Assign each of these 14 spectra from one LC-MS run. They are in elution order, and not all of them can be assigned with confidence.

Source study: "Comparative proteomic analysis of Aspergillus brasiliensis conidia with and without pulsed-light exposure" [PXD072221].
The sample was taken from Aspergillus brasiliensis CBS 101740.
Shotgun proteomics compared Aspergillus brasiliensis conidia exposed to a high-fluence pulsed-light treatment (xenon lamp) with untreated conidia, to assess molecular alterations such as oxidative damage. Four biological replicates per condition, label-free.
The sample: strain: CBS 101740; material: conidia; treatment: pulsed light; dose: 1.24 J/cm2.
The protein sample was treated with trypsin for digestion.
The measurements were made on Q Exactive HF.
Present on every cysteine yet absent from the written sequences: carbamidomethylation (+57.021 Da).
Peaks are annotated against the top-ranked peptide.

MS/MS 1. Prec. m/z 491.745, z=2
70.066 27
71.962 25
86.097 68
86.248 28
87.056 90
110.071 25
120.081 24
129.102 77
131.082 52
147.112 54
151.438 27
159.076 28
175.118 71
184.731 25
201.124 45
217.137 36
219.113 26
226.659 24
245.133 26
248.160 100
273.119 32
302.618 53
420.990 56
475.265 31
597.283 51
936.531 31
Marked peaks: imm. L/I = 86.097, imm. N = 87.056, y1-H2O = 129.102, a2 = 131.082, y1 = 147.112, b2 = 159.076, y2 = 248.160, b3 = 273.119, y5 = 597.283
Interpretation: ASNIAYDTK
Match confidence: 99%
Formula: C42H67N11O16
Theoretical neutral mass: 981.4767 Da
Share of listed intensity explained: 49%
From protein: Aminopeptidase (ASPBRDRAFT_45582, A0A1L9UCC8)
Order not fixed by the main ion series: A1-S2, A5-D7

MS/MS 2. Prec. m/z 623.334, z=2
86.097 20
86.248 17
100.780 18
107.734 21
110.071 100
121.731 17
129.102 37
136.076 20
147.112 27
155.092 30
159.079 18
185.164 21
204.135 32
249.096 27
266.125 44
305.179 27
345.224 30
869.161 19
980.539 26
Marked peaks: imm. L/I = 86.097, imm. H = 110.071, y1-H2O = 129.102, imm. Y = 136.076, y1 = 147.112, y2 = 204.135, b2-NH3 = 249.096, b2 = 266.125, y3 = 305.179, y9 = 980.539
Interpretation: HQLGLYQTTGK
Match confidence: 90%
Formula: C55H88N16O17
Theoretical neutral mass: 1244.6513 Da
Share of listed intensity explained: 65%
From protein: Small COPII coat GTPase SAR1 (ASPBRDRAFT_120567, A0A1L9UTL6)
Order not fixed by the main ion series: H1-Q2, L3-T8

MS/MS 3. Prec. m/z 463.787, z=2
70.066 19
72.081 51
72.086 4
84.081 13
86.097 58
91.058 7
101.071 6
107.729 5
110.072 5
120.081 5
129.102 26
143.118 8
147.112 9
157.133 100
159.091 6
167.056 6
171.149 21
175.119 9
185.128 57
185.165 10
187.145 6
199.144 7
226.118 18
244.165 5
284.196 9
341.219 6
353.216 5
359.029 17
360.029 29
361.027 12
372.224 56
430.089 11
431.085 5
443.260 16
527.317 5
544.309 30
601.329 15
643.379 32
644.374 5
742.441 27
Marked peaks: imm. P = 70.066, imm. V = 72.081, imm. K-NH3 = 84.081, imm. L/I = 86.097, imm. Q = 101.071, y1-H2O = 129.102, y1 = 147.112, a2 = 157.133, int(VV-CO) = 171.149, b2 = 185.128, int(VV) = 199.144, int(PQ) = 226.118, b3 = 284.196, y3 = 372.224, y4 = 443.260, y5 = 544.309, y6 = 643.379, y7 = 742.441
Interpretation: AIVVTAPQK
Match confidence: 99%
Formula: C42H75N11O12
Theoretical neutral mass: 925.5597 Da
Share of listed intensity explained: 75%
From protein: Enoyl reductase (ER) domain-containing protein (ASPBRDRAFT_45465, A0A1L9UES5)
Order not fixed by the main ion series: A1-I2, P7-Q8

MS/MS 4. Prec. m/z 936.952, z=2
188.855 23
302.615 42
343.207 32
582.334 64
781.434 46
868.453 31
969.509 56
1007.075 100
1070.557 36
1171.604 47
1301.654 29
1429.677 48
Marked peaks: y3 = 343.207, y6 = 582.334, y9 = 781.434, y10 = 868.453, y11 = 969.509, y12 = 1070.557, y13 = 1171.604, y15 = 1429.677
Interpretation: AADSVEETTTSGAAPAAPAR
Match confidence: 90%
Formula: C76H125N23O32
Theoretical neutral mass: 1871.8861 Da
Share of listed intensity explained: 65%
From protein: RCC1-like domain-containing protein (ASPBRDRAFT_38459, A0A1L9UWJ0)
Order not fixed by the main ion series: A1-V5, G12-A14, P15-A17, P18-R20

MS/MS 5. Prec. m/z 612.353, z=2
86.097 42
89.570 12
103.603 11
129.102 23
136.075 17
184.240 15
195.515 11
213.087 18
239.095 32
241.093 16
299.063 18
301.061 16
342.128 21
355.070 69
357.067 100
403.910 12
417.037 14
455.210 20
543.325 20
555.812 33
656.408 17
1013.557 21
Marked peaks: imm. L/I = 86.097, y1-H2O = 129.102, int(PDE) = 342.128, b4 = 455.210, y5 = 543.325, y10++ = 555.812, y6 = 656.408, y9 = 1013.557
Interpretation: LPDEILGPNKK
Match confidence: 99%
Formula: C55H94N14O17
Theoretical neutral mass: 1222.6921 Da
Share of listed intensity explained: 35%
From protein: Fructose-1,6-bisphosphatase (ASPBRDRAFT_126596, A0A1L9UH61)
Order not fixed by the main ion series: D3-E4, G7-K11

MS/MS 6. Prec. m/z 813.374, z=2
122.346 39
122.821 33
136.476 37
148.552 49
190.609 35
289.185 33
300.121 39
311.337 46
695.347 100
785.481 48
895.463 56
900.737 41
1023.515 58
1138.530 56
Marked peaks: b3 = 300.121, y7 = 695.347, y9 = 895.463, y10 = 1023.515, y11 = 1138.530
Interpretation: PSDSTDQSISAYGAAR
Match confidence: 90%
Formula: C66H104N20O28
Theoretical neutral mass: 1624.7329 Da
Share of listed intensity explained: 46%
From protein: Xylulose 5-phosphate/Fructose 6-phosphate phosphoketolase N-terminal domain-containing protein (ASPBRDRAFT_137379, A0A1L9U589)
Order not fixed by the main ion series: P1-D3, S4-T5, S8-I9, S10-R16

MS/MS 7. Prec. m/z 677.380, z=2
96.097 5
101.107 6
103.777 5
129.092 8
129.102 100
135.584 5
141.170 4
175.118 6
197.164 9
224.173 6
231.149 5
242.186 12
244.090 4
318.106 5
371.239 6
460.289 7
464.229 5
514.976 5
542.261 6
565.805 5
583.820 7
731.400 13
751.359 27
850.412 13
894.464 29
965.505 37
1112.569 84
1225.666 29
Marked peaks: a1 = 101.107, b2-H2O = 224.173, b2 = 242.186, b3-H2O = 371.239, b4 = 460.289, y7 = 731.400, y8 = 894.464, y9 = 965.505, y10 = 1112.569, y11 = 1225.666
Interpretation: KLFAYSRPTTVA
Match confidence: 90%
Formula: C63H100N16O17
Theoretical neutral mass: 1352.7452 Da
Share of listed intensity explained: 51%
From protein: 60S ribosomal protein L20 (ASPBRDRAFT_40340, A0A1L9UTL2)
Order not fixed by the main ion series: S6-A12

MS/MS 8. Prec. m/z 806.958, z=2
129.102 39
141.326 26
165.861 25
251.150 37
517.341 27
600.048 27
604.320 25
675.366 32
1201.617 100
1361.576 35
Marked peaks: y1-H2O = 129.102, y5 = 517.341, b13-H2O++ = 675.366, y11 = 1201.617
Interpretation: KLGLPASYHEGLTVK
Match confidence: 60%

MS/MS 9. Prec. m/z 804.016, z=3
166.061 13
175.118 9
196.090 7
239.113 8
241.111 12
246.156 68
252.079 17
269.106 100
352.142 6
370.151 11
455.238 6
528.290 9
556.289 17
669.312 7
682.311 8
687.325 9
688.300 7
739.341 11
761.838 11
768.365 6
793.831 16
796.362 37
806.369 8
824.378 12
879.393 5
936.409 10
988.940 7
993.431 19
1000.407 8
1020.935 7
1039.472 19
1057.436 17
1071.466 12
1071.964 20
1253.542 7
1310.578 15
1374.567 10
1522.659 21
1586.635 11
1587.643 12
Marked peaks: y1 = 175.118, int(HT) = 239.113, a2 = 241.111, y2 = 246.156, b2 = 269.106, b3-H2O = 352.142, b3 = 370.151, int(FGLH) = 455.238, b6-H2O = 669.312, y6 = 682.311, b6 = 687.325, y7 = 739.341, y16++ = 793.831, y8 = 796.362, b7-H2O = 806.369, b7 = 824.378, y9-CH4SO = 879.393, y10-CH4SO = 936.409, y20-CH4SO++ = 988.940, y11-CH4SO = 993.431, y10 = 1000.407, y20++ = 1020.935, y21-CH4SO++ = 1039.472, y11 = 1057.436, y21++ = 1071.466, y21++ 13C = 1071.964, y13-CH4SO = 1253.542, y14-CH4SO = 1310.578, y14 = 1374.567, y16 = 1586.635, y16 13C = 1587.643
Interpretation: MHTFGLHPDGP(ox)FGGM(ox)GGSAYDAR
Match confidence: 80%
Could also be: MHTFGLHP(ox)DGPFGGM(ox)GGSAYDAR [20%]
The doubt is over which residue is modified.
From protein: Jacalin-type lectin domain-containing protein (ASPBRDRAFT_59581, A0A1L9U538)

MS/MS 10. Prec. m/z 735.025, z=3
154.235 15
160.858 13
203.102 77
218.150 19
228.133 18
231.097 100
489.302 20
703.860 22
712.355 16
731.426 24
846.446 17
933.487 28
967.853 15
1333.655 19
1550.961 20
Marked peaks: a2 = 203.102, y2 = 218.150, int(VQ) = 228.133, b2 = 231.097, y5 = 489.302, y7 = 731.426, y8 = 846.446, y9 = 933.487, y14 = 1333.655
Interpretation: TEVQFGHAGASANSDLETAVAK
Match confidence: 90%
Formula: C93H147N27O35
Theoretical neutral mass: 2202.0553 Da
Share of listed intensity explained: 76%
From protein: ATP citrate synthase (ASPBRDRAFT_113236, A0A1L9V0Q9)
Order not fixed by the main ion series: T1-E2, V3-A8, G9-N13, L16-E17, T18-V20, A21-K22

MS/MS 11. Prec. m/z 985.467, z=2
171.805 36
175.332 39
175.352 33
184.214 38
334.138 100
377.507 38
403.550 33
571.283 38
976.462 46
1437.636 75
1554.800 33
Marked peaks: b3 = 334.138, y5 = 571.283, y8 = 976.462, y13 = 1437.636
Interpretation: DAFAKGDAFAYEIHSEAK
Match confidence: 60%

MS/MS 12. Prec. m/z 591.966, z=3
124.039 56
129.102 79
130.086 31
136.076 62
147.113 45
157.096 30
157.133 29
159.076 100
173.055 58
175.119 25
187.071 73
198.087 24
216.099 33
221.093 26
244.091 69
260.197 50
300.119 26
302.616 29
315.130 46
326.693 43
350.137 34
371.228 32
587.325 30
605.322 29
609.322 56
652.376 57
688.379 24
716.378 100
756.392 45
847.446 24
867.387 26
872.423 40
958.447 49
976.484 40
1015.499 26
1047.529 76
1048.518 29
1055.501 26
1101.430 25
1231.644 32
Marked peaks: y1-H2O = 129.102, y1-NH3 = 130.086, y1 = 147.113, a2 = 159.076, b2 = 187.071, int(NEA) = 315.130, y5 = 605.322, y7 = 847.446, y8 = 976.484, y9 = 1047.529, y11 = 1231.644
Interpretation: DALNEALAEELESNKK
Match confidence: 90%
Formula: C74H124N20O30
Theoretical neutral mass: 1772.8792 Da
Share of listed intensity explained: 33%
From protein: Pyruvate dehydrogenase E1 component subunit beta (ASPBRDRAFT_119327, A0A1L9UUK3)
Order not fixed by the main ion series: D1-A2, L3-E5, A6-L7, E10-L11, E12-K15

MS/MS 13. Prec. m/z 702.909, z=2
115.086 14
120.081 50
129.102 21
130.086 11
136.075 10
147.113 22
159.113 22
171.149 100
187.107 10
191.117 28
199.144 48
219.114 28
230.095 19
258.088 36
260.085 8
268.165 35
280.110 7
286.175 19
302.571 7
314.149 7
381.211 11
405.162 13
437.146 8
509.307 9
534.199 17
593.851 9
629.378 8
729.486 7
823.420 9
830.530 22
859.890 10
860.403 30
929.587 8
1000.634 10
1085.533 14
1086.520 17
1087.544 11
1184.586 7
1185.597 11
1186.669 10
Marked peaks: imm. F = 120.081, y1-H2O = 129.102, y1-NH3 = 130.086, y1 = 147.113, a2 = 191.117, b2 = 219.114, y11++ = 593.851, y12++ = 629.378, y6 = 729.486, y7 = 830.530, y8 = 929.587, y9 = 1000.634
Interpretation: FAADAVTLKDILK
Match confidence: 99%
Formula: C65H109N15O19
Theoretical neutral mass: 1403.8024 Da
Share of listed intensity explained: 30%
From protein: Transaldolase (ASPBRDRAFT_175619, A0A1L9ULK4)
Order not fixed by the main ion series: A3-D4, L8-L12
Likely also present: VVSVPCFEVFDAQDKAYK (3+), giving b2 = 199.144, b3 = 286.175, y3 = 381.211, y4 = 509.307, y10 = 1184.586

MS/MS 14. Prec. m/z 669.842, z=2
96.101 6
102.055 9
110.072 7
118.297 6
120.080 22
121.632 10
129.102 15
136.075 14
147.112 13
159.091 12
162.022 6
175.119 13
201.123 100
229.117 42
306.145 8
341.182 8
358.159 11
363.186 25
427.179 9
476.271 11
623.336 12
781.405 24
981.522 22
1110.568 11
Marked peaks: imm. E = 102.055, imm. F = 120.080, y1-H2O = 129.102, y1 = 147.112, a2 = 201.123, b2 = 229.117, int(SAF) = 306.145, b3 = 358.159, y3 = 363.186, b4-H2O = 427.179, y4 = 476.271, y5 = 623.336, y7 = 781.405, y9 = 981.522, y10 = 1110.568
Interpretation: DLESLSAFISEK
Match confidence: 99%
Formula: C59H95N13O22
Theoretical neutral mass: 1337.6715 Da
Share of listed intensity explained: 80%
From protein: protein disulfide-isomerase (ASPBRDRAFT_58245, A0A1L9U943)
Order not fixed by the main ion series: D1-L2, S4-L5, S6-A7, S10-E11